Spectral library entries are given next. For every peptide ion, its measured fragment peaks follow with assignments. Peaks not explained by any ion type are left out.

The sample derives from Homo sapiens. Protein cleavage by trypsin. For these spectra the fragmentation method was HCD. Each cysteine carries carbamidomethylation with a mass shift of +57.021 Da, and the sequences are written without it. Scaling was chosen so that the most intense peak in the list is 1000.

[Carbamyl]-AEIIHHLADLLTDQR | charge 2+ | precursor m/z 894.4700
175.119[158] y1
244.093[394] b2
303.177[1000] y2
329.181[152] a3
357.177[720] b3
470.261[206] b4
579.327[65] a5
591.314[189] y10++
607.319[536] b5
632.329[159] y5
659.846[626] y11++
716.385[156] y12++
716.889[178] y12++ 13C
744.376[296] b6
745.415[390] y6
772.936[132] y13++
837.455[63] y14++
857.460[218] b7
860.442[69] y7
885.480[76] prec-H2O++
885.963[523] prec-NH3++
931.483[467] y8
1043.525[82] b9
1044.566[821] y9
1156.603[184] b10
1181.625[929] y10
1318.679[532] y11
1431.771[164] y12
1485.756[279] b13
Probability correct: 99%

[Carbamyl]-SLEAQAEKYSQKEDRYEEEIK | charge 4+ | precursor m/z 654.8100
226.118[789] b2-H2O
244.129[262] b2
260.197[1000] y2
311.134[307] internal EAQ-H2O
329.145[326] internal EAQ
373.172[255] b3
541.268[249] y8++
682.335[247] y16+++
725.353[302] y11-NH3++
748.697[918] y18+++
791.710[664] y19+++
793.362[218] y6-NH3
829.399[128] y20+++
849.895[227] y13-H2O++
858.905[651] y13++
922.951[398] y14++
966.484[124] y7
987.466[408] y15++
1022.991[737] y16++
1078.511[189] y17-NH3++
1114.010[125] y18-NH3++
1114.510[210] b18++
Probability correct: 90%